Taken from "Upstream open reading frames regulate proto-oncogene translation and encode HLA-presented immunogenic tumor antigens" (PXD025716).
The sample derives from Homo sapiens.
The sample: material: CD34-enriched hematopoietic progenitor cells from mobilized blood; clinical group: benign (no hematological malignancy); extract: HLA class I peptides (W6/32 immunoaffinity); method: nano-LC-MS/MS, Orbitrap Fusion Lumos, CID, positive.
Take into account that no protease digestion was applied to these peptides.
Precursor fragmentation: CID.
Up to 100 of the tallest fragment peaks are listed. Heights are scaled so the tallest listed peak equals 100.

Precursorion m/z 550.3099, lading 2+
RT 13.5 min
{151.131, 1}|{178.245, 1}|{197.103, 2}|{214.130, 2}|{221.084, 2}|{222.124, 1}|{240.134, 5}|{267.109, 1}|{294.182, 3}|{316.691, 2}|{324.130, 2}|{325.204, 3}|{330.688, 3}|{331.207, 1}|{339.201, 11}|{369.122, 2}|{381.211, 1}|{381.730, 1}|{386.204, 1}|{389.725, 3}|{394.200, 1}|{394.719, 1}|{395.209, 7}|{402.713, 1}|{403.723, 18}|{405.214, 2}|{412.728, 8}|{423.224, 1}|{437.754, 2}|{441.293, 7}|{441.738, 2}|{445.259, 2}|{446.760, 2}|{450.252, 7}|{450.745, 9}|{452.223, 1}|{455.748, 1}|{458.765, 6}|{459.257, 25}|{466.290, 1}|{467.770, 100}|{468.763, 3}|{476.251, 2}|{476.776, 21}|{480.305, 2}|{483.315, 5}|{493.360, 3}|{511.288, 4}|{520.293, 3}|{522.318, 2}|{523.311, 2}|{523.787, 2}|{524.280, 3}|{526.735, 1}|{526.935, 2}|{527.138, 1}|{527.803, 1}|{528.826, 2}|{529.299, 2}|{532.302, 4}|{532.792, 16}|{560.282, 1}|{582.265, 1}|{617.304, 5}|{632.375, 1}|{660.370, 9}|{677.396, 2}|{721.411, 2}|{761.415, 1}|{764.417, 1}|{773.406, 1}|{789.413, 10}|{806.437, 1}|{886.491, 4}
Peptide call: GRLRGHEKF (0.99)
Modifications: none; Molecular formula: C48H78N18O12; Explained intensity: 61%; Bond coverage: 7 of 8; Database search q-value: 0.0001; From protein: Integrin alpha-6 (ITGA6, P23229); Location: 177-185; Organism: Homo sapiens; Measured neutral mass: 1098.605 Da; Stretches of unproven order: G1-R2
Marked peaks: 294.182 y2, 423.224 y3, 560.282 y4, 617.304 y5, 773.406 y6, 886.491 y7, 214.130 b2, 483.315 b4, 677.396 b6, 339.201 b6++, 806.437 b7, 403.723 b7++, 467.770 b8++, 405.214 y3-H2O, 197.103 b2-NH3, 466.290 b4-NH3, 523.311 b5-NH3, 660.370 b6-NH3, 330.688 b6-NH3++, 789.413 b7-NH3, 394.719 b7-H2O++, 395.209 b7-NH3++, 458.765 b8-H2O++, 459.257 b8-NH3++, 267.109 int(HE), 324.130 int(GHE), 452.223 int(GHEK)